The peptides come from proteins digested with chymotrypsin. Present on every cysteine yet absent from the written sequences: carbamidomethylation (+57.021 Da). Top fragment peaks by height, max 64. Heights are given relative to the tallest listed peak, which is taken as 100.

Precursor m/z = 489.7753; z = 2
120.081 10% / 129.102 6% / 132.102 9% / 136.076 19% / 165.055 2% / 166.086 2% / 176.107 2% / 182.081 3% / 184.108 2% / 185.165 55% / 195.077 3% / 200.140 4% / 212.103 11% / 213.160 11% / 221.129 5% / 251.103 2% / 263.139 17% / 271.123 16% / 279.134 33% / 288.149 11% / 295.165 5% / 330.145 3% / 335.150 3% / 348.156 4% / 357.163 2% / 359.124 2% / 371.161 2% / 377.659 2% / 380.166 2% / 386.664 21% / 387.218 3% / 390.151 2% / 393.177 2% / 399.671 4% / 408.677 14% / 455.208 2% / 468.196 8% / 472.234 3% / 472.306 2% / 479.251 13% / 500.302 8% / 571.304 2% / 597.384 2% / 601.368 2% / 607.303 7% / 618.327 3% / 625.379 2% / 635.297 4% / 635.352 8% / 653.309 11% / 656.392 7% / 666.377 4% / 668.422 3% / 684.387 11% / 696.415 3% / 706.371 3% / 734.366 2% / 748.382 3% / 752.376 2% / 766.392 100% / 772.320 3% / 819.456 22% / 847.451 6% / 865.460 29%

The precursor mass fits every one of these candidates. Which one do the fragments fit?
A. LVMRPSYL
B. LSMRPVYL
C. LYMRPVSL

LVMRPSYL, choice A. Number of matched b and y ions: 10 for A, 5 for B and 3 for C.

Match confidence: 99%
Identified fragments: y(1) (132.102), imm. Y (136.076), a(2) (185.165), b(2) (213.160), internal SY (251.103), internal MR (288.149), y(2) (295.165), internal PSY-H2O (330.145), internal PSY (348.156), internal VMR (387.218), internal MRPS (472.234), a(4) (472.306), y(4) (479.251), b(4) (500.302), y(5)-NH3 (618.327), y(5) (635.352), a(6) (656.392), b(6)-H2O (666.377), b(6) (684.387), y(6)-H2O (748.382), y(6) (766.392), a(7) (819.456), b(7) (847.451), y(7) (865.460)